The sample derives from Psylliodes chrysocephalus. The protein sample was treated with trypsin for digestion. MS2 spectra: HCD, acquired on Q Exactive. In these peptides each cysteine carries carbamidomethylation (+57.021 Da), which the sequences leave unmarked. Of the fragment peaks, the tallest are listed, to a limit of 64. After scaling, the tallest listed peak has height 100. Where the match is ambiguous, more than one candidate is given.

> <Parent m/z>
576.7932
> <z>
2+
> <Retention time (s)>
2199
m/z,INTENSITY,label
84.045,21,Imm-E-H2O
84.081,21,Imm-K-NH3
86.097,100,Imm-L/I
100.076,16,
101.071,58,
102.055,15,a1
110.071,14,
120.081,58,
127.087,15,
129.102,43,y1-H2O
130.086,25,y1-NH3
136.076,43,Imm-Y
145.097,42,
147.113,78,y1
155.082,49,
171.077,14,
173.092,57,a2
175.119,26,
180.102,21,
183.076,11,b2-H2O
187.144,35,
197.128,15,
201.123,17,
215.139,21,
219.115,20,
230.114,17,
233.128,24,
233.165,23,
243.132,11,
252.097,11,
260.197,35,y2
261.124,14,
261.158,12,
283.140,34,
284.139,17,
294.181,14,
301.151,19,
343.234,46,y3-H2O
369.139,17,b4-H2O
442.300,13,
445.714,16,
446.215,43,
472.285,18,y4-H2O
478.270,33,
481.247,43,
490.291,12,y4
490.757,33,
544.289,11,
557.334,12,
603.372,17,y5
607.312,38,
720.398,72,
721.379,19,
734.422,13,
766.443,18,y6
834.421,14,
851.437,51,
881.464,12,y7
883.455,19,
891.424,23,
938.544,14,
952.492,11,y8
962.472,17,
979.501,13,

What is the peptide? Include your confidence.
{"EAADYLETIK": 0.99}
Further peaks fit a co-eluting peptide: DGPYYDVPVK/2 at m/z 576.78, with y4 442.300, y5 557.334, y6 720.398, y7 883.455